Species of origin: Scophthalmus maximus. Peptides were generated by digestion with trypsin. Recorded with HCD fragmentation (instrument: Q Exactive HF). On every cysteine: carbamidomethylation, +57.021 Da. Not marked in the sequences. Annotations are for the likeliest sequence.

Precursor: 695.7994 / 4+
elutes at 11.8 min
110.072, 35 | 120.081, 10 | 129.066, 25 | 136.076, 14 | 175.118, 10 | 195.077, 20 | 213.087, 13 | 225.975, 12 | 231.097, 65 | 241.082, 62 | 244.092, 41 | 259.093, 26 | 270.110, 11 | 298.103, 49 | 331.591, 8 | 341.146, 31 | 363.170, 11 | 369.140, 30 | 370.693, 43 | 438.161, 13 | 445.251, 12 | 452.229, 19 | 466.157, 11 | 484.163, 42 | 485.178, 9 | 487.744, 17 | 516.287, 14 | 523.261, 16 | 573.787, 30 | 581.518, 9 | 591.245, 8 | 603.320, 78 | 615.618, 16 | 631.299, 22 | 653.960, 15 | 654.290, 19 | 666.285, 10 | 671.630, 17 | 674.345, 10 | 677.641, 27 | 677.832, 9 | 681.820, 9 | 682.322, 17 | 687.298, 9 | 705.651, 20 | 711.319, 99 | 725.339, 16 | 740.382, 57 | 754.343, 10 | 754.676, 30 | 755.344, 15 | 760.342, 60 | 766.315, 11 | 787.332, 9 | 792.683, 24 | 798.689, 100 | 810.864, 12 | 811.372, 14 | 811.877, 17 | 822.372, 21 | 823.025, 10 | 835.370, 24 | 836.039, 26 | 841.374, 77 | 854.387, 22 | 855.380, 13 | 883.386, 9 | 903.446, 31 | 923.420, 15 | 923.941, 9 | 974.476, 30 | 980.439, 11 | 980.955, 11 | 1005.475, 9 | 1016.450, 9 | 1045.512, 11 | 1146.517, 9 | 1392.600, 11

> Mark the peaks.
175.118: y1+ +R
445.251: y5+
516.287: y6+ +A
603.320: y7+ +S
740.382: y8+ +H
370.693: y8++
903.446: y9+ +Y
452.229: y9++
974.476: y10+ +A
487.744: y10++
1045.512: y11+ +A
523.261: y11++
573.787: y12++ +T
631.299: y13++ +D
681.820: y14++ +T
725.339: y15++ +S
810.864: y17++ +GN
854.387: y18++ +S
615.618: y19+++ +H
980.439: y20++ +D
653.960: y20+++
677.641: y21+++ +A
711.319: y22+++ +T
760.342: y23+++ +F
798.689: y24+++ +D
822.372: y25+++ +A
841.374: y26+++ +G
259.093: b2+ +EE
241.082: b2-H2O+
298.103: b3-H2O+
369.140: b4-H2O+
484.163: b5-H2O+
231.097: a2+
129.066: int GA
244.092: int GAD
110.072: Imm-H
120.081: Imm-F
136.076: Imm-Y
654.290: y20+++ isotope
811.372: y17++ isotope
811.877: y17++ 2nd isotope

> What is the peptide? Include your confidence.
EEGADFTADHSGNSTDTAAYHSAAAGAR (confidence 0.99)

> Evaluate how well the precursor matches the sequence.
Since the calculated m/z is 695.7999, the error works out to -0.8 ppm.

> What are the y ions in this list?
y1, y5, y6, y7, y8, y9, y10, y11, y12, y13, y14, y15, y17, y18, y19, y20, y21, y22, y23, y24, y25 and y26.